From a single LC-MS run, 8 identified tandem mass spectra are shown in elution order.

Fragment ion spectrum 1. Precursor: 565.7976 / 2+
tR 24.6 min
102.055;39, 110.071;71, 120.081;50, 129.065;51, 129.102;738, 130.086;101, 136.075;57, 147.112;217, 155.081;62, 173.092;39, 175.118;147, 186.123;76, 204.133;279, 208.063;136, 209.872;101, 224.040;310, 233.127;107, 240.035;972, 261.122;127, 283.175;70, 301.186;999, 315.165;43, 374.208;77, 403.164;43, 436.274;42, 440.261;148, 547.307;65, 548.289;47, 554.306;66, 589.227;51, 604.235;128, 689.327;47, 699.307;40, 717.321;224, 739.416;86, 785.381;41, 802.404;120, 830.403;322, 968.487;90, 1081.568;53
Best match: KGEC[+71.0371]DLIPGK [90%]
Explained peaks: y1 at 147.112 | y2 at 204.133 | y3 at 301.186 | b2 at 186.123 | b3 at 315.165 | b5 at 604.235 | b6 at 717.321 | b7 at 830.403 | y1-H2O at 129.102 | y1-NH3 at 130.086 | y3-H2O at 283.175 | b6-H2O at 699.307 | a6 at 689.327 | a7 at 802.404 | int(C[+71.0371]DL) at 403.164 | imm(E) at 102.055
Another precursor seems to contribute: IKPYLLNDGKNPPAR (3+, m/z 565.99): y1 at 175.118 | y4 at 440.261 | y7 at 739.416 | y9 at 968.487 | y10 at 1081.568

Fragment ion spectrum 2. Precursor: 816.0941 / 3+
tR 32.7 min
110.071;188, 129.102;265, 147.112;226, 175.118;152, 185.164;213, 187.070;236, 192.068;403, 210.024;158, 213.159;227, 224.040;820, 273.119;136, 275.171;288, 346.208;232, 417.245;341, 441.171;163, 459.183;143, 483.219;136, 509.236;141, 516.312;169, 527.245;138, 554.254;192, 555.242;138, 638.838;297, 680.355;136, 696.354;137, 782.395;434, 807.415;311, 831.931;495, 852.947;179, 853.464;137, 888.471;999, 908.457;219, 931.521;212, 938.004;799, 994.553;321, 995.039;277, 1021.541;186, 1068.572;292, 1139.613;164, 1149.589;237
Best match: ADGNTLVIVTADHAHSSQIVAAGAK [99%]
Error: -0.3 ppm; Share of listed intensity explained: 67%; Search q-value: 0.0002
Explained peaks: y1 at 147.112 | y3 at 275.171 | y4 at 346.208 | y5 at 417.245 | y6 at 516.312 | y10 at 931.521 | y11 at 1068.572 | y12 at 1139.613 | y13²⁺ at 638.838 | y14²⁺ at 696.354 | y16²⁺ at 782.395 | y17²⁺ at 831.931 | y18²⁺ at 888.471 | y19²⁺ at 938.004 | y20²⁺ at 994.553 | b2 at 187.070 | b5 at 459.183 | y1-H2O at 129.102 | b5-H2O at 441.171 | b6-H2O at 554.254 | b6-NH3 at 555.242 | int(LV-CO) at 185.164 | int(LV) at 213.159 | int(GNT) at 273.119 | imm(H) at 110.071

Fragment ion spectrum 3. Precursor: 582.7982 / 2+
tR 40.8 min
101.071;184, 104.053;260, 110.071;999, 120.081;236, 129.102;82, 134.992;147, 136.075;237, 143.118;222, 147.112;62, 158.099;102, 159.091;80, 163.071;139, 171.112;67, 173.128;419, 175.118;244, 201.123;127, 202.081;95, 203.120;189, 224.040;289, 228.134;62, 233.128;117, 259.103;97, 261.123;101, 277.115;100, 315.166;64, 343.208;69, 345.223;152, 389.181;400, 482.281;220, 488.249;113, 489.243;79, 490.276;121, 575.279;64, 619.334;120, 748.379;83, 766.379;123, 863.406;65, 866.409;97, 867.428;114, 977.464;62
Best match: GLQWQTEFR [90%]
Error: +8.1 ppm; Share of listed intensity explained: 18%; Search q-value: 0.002
Explained peaks: y1 at 175.118 | y6 at 866.409 | b2 at 171.112 | y7-NH3 at 977.464 | a2 at 143.118 | imm(Q) at 101.071 | imm(F) at 120.081 | imm(W) at 159.091

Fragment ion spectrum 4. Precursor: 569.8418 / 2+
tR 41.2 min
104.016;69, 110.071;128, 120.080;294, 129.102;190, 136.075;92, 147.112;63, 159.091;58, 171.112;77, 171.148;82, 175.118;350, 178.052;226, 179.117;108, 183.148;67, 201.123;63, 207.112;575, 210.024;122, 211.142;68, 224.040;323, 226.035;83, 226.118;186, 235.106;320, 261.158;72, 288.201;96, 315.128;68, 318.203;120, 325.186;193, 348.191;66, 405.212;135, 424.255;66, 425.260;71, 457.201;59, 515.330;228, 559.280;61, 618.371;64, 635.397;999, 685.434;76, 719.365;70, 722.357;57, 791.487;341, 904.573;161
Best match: SFLGVPIIHR [99%]
Error: +2.8 ppm; Share of listed intensity explained: 60%; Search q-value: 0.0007
Explained peaks: y1 at 175.118 | y3 at 425.260 | y5 at 635.397 | y5²⁺ at 318.203 | y7 at 791.487 | y8 at 904.573 | b2 at 235.106 | b3 at 348.191 | b4 at 405.212 | y5-NH3 at 618.371 | a2 at 207.112 | int(LG) at 171.112 | int(PI-CO) at 183.148 | int(PI) at 211.142 | int(FL) at 261.158 | imm(H) at 110.071 | imm(F) at 120.080

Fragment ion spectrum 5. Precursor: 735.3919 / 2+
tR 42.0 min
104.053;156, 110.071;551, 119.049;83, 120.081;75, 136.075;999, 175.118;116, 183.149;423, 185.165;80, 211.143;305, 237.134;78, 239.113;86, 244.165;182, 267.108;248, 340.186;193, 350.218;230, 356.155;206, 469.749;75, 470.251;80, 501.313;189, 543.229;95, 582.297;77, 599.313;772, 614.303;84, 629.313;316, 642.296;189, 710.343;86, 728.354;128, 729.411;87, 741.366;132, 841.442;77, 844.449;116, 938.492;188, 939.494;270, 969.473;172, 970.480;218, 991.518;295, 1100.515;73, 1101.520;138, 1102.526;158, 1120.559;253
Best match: LVHEFDLDAALAR [99%]
Error: +1.2 ppm; Share of listed intensity explained: 43%; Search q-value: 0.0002
Explained peaks: y1 at 175.118 | y5 at 501.313 | y8 at 844.449 | y9 at 991.518 | y10 at 1120.559 | y11²⁺ at 629.313 | b3 at 350.218 | b8 at 969.473 | y6-NH3 at 599.313 | a2 at 185.165 | int(VH) at 237.134 | int(HE-CO) at 239.113 | int(HE) at 267.108 | imm(H) at 110.071 | imm(F) at 120.081
Another precursor seems to contribute: GQYGHVVIDMYPLEPGSNPK (3+, m/z 734.36): y2 at 244.165 | b5 at 543.229 | b6 at 642.296 | y7 at 728.354 | b7 at 741.366 | y8 at 841.442 | y9 at 938.492 | b10 at 1100.515

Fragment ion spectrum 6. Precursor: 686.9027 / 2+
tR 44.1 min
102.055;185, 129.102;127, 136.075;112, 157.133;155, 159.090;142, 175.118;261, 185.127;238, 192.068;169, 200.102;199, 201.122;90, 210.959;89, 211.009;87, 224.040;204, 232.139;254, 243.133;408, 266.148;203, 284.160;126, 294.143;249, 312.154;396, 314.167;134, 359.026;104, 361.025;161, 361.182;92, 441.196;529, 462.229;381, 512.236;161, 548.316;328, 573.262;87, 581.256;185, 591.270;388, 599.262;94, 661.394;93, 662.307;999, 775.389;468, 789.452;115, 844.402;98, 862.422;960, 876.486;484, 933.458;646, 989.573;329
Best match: LAAQLSQLPLYR [99%]
Error: +2.5 ppm; Share of listed intensity explained: 20%; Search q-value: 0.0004
Explained peaks: y1 at 175.118 | y4 at 548.316 | y5 at 661.394 | y6 at 789.452 | y7 at 876.486 | y8 at 989.573 | b2 at 185.127 | a2 at 157.133 | imm(Y) at 136.075

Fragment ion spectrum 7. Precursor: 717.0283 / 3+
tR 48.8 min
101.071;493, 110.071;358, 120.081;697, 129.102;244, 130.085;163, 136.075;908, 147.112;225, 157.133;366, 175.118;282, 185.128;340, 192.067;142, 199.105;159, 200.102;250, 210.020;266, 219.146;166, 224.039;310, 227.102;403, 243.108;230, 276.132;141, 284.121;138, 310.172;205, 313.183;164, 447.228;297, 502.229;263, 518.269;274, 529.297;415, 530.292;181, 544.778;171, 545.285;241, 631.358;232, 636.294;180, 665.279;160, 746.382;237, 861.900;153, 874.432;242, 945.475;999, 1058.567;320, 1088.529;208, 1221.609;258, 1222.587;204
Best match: IAQNPEFQYIAQDIAHYK [99%]
Error: -0.4 ppm; Share of listed intensity explained: 74%; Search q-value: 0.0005
Explained peaks: y1 at 147.112 | y2 at 310.172 | y3 at 447.228 | y4 at 518.269 | y5 at 631.358 | y6 at 746.382 | y7 at 874.432 | y8 at 945.475 | y9 at 1058.567 | y10 at 1221.609 | b2 at 185.128 | b3 at 313.183 | y1-H2O at 129.102 | y1-NH3 at 130.085 | b6-NH3 at 636.294 | a2 at 157.133 | int(PE-CO) at 199.105 | int(AQ) at 200.102 | int(PE) at 227.102 | int(QN) at 243.108 | int(FQ) at 276.132 | int(PEFQ) at 502.229 | imm(Q) at 101.071 | imm(H) at 110.071 | imm(F) at 120.081 | imm(Y) at 136.075

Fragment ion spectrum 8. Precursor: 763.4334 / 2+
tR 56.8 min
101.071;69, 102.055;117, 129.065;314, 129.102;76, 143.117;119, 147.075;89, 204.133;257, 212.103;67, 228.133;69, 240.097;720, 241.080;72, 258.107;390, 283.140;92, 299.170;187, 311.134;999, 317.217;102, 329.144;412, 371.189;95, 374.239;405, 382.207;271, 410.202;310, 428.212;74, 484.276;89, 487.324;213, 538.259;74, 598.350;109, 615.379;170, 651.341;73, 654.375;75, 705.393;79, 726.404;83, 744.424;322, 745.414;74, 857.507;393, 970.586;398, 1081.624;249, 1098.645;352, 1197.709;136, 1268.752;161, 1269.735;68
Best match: EQAVQLLEQLGLGK [99%]
Error: +0.7 ppm; Share of listed intensity explained: 85%; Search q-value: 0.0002
Explained peaks: y2 at 204.133 | y3 at 317.217 | y4 at 374.239 | y5 at 487.324 | y6 at 615.379 | y7 at 744.424 | y8 at 857.507 | y9 at 970.586 | y10 at 1098.645 | y11 at 1197.709 | y12 at 1268.752 | b2 at 258.107 | b3 at 329.144 | b4 at 428.212 | y1-H2O at 129.102 | y6-NH3 at 598.350 | y7-H2O at 726.404 | y10-NH3 at 1081.624 | b2-H2O at 240.097 | b2-NH3 at 241.080 | b3-H2O at 311.134 | b4-H2O at 410.202 | b5-H2O at 538.259 | b6-H2O at 651.341 | a1 at 102.055 | int(VQ) at 228.133 | int(QAV) at 299.170 | int(LEQ) at 371.189 | int(QLLE) at 484.276 | imm(Q) at 101.071

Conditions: The protein sample was treated with trypsin for digestion. Spectra were acquired on Q Exactive HF.